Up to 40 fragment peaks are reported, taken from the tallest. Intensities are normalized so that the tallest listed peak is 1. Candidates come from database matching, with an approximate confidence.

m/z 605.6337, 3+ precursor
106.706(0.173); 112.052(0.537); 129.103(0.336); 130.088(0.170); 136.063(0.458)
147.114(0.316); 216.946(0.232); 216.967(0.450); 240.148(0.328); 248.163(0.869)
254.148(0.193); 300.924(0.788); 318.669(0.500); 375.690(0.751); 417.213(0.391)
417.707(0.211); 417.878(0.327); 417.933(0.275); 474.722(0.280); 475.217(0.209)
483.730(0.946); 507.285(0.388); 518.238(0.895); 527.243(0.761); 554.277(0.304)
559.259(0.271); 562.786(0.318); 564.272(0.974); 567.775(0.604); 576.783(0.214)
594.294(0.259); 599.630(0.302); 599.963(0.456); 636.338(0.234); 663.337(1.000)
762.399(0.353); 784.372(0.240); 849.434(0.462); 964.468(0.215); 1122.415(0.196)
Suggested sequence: VRNHENTDSVVSNDTK
Estimated probability: 0.99
Lower-ranked matches: nothing close
Formula: C72H119N25O30
Calculated monoisotopic mass: 1813.8555 Da
Precursor mass error: +13.1 ppm
Bond coverage: 10 of 15
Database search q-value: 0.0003
Annotation: 147.114 = y1; 248.163 = y2; 564.272 = y5; 663.337 = y6; 762.399 = y7; 849.434 = y8; 964.468 = y9; 507.285 = b4; 254.148 = b4(2+); 636.338 = b5; 318.669 = b5(2+); 375.690 = b6(2+); 483.730 = b8(2+); 527.243 = b9(2+); 576.783 = b10(2+); 784.372 = b14(2+); 129.103 = y1-18; 130.088 = y1-17; 417.213 = b7-18(2+); 417.707 = b7-17(2+); 474.722 = b8-18(2+); 475.217 = b8-17(2+); 518.238 = b9-18(2+); 567.775 = b10-18(2+); 599.630 = prec-18(3+); 599.963 = prec-17(3+)

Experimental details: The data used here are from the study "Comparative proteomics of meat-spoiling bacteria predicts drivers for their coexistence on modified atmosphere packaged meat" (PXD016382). Experimental condition: material: bacterial cells; medium: meat simulation medium; time: exponential growth phase. The proteins underwent trypsin digestion. For these measurements the instrument was Q Exactive HF-X and fragmentation was done by HCD.